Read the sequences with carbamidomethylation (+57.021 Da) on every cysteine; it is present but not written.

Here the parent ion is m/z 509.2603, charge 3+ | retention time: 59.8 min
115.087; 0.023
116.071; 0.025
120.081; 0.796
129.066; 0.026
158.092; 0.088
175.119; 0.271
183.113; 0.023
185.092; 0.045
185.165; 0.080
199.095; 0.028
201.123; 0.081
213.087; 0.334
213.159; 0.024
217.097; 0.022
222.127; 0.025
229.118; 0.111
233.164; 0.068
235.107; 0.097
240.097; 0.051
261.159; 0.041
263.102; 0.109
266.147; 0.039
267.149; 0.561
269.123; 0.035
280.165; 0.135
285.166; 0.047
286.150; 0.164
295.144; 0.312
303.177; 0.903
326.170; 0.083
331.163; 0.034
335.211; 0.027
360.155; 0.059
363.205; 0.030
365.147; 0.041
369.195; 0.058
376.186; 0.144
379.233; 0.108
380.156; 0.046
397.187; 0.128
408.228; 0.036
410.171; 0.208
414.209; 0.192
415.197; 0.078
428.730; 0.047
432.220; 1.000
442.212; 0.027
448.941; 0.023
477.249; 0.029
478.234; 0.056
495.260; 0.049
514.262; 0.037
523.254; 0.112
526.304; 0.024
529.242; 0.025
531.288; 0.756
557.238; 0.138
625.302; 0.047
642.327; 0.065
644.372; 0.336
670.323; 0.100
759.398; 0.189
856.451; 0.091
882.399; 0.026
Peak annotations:
* 175.119 = y1 +R
* 303.177 = y2 +Q
* 432.220 = y3 +E
* 531.288 = y4 +V
* 266.147 = y4^2+
* 644.372 = y5 +L
* 759.398 = y6 +D
* 856.451 = y7 +P
* 428.730 = y7^2+
* 295.144 = b2 +FF
* 408.228 = b3 +I
* 523.254 = b4 +D
* 670.323 = b5 +F
* 882.399 = b7 +PD
* 158.092 = y1-17
* 285.166 = y2-18
* 286.150 = y2-17
* 414.209 = y3-18
* 415.197 = y3-17
* 514.262 = y4-17
* 267.149 = a2
* 495.260 = a4
* 642.327 = a5
* 185.092 = int. PD-28
* 185.165 = int. LV-28
* 201.123 = int. ID-28
* 213.087 = int. PD
* 213.159 = int. LV
* 229.118 = int. ID
* 233.164 = int. FI-28
* 235.107 = int. DF-28
* 261.159 = int. FI
* 263.102 = int. DF
* 326.170 = int. PDL
* 360.155 = int. DFP
* 376.186 = int. FID
* 120.081 = immonium F
Putative peptide: FFIDFPDLVEQR, 99%
Modified residues: none
Precursor error: -1.4 ppm
Cleavages seen: 10 of 11
Protein match: Terminal nucleotidyltransferase 5B (TENT5B, Q96A09)
Taxon: Homo sapiens
Observed mass: 1524.759 Da

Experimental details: The sample comes from Homo sapiens. The digesting enzyme was trypsin. How were the ions fragmented? By HCD.